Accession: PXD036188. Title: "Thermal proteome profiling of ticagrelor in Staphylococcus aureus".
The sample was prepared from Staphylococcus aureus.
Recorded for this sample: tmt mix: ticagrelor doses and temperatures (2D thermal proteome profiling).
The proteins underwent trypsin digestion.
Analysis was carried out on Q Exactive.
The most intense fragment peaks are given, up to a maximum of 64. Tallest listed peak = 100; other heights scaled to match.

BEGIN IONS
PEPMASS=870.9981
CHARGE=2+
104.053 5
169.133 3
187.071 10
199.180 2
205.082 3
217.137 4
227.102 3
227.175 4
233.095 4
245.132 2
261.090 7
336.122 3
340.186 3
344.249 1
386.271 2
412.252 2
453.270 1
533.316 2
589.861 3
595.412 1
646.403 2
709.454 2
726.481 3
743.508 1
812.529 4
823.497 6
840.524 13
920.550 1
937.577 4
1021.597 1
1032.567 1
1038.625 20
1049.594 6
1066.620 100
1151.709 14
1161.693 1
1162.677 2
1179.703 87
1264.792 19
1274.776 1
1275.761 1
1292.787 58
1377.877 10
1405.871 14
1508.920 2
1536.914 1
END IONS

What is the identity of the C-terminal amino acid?
The residue is glycine (G).

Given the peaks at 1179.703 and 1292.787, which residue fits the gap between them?
Subtraction gives 113.084, which matches the residue mass of leucine or isoleucine (L/I) (113.084).

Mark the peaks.
* 205.082 = y2
* 336.122 = y3
* 386.271 = b1
* 726.481 = b4
* 840.524 = b5
* 937.577 = b6
* 1066.620 = b7
* 1179.703 = b8
* 1292.787 = b9
* 1405.871 = b10
* 1536.914 = b11
* 187.071 = y2-H2O
* 595.412 = b3-NH3
* 709.454 = b4-NH3
* 823.497 = b5-NH3
* 920.550 = b6-NH3
* 1049.594 = b7-NH3
* 1161.693 = b8-H2O
* 1162.677 = b8-NH3
* 1274.776 = b9-H2O
* 1275.761 = b9-NH3
* 812.529 = a5
* 1038.625 = a7
* 1151.709 = a8
* 1264.792 = a9
* 1377.877 = a10
* 1508.920 = a11
* 199.180 = internal LL-CO
* 217.137 = internal LM-CO
* 227.102 = internal PE
* 227.175 = internal LL
* 233.095 = internal ME-CO
* 245.132 = internal LM
* 261.090 = internal ME
* 340.186 = internal PEL
* 453.270 = internal PELL
* 104.053 = imm M

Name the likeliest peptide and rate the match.
1. [TMT6plex]-RLLNNPELLLMEG (0.99)

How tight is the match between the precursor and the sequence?
The m/z should be 870.9976 in theory, so the error is +0.6 ppm.

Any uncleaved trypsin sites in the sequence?
Cleavage was missed after R1, for a total of 1.